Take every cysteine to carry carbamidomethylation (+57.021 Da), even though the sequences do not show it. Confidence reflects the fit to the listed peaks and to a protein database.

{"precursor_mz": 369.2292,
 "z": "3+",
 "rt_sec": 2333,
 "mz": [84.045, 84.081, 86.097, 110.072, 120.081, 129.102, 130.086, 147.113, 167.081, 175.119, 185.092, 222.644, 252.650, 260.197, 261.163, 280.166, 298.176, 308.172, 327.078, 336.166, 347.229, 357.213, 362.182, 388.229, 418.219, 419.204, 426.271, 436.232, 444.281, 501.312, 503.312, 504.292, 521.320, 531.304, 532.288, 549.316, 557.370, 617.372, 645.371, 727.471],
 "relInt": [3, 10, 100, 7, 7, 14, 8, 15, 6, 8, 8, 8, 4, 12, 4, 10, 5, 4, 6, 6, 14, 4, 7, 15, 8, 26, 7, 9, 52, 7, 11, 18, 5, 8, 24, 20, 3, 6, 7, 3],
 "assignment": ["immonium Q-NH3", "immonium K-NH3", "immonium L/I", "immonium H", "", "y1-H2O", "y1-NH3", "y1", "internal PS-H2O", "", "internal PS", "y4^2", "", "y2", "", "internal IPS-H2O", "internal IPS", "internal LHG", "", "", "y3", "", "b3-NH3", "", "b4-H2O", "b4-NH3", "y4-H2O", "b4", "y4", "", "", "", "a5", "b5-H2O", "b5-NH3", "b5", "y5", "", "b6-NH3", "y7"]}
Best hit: QLHGIIPSLK (99%)
PTMs: none
Calculated mass: 1104.6655 Da
Share of listed intensity explained: 81%
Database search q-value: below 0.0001
Source protein: NADP-dependent oxidoreductase domain-containing protein (SMACR_02438, A0A8S8ZTM0)
Location: 19-28
Observed mass: 1104.666 Da

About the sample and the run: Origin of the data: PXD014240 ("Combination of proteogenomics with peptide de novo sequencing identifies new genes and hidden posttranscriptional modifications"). Sample: Sordaria macrospora. Recorded for this sample: strain: R19027 (wild type); genotype: wild type; genome: PRJNA391581; material: mycelium; time: 7 days; medium: BMM liquid medium; method: trypsin digestion, pH 8. Digestion protease: trypsin.